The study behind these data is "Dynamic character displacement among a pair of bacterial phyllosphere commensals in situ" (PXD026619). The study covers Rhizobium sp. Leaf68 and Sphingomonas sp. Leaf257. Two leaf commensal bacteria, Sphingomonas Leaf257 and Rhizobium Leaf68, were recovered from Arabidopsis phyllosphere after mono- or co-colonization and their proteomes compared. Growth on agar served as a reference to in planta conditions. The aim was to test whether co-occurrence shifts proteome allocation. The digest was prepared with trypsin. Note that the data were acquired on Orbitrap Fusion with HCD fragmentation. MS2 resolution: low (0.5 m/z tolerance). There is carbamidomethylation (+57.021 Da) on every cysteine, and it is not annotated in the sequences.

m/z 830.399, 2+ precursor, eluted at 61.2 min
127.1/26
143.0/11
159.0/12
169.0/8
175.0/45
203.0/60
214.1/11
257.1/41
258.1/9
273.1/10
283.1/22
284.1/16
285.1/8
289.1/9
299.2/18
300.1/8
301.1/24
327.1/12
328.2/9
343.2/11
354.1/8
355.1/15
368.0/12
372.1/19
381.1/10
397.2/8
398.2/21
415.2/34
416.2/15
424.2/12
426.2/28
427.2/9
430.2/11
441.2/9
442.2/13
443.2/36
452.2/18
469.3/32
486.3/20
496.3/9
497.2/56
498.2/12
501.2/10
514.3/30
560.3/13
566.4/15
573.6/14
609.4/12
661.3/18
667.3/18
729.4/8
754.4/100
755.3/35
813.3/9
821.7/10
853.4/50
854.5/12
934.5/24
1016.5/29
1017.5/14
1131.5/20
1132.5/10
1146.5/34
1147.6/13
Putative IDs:
1. AMVGGLDYVSTNYNR, fairly high, 90%
Modifications: none; Chemical formula: C71H110N20O24S; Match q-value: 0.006; Observed mass: 1658.783 Da
Ions assigned: 175.0 = a(2) or y(1), 203.0 = b(2), 289.1 = y(2), 398.2 = b(5)-H2O, 452.2 = y(3), 501.2 = a(6), 566.4 = y(4) or y(9) 2+, 667.3 = y(5), 729.4 = y(13) 2+, 754.4 = y(6), 755.3 = y(6) isotope, 853.4 = y(7), 854.5 = y(7) isotope, 1016.5 = y(8), 1017.5 = y(8) isotope, 1131.5 = y(9), 1132.5 = y(9) isotope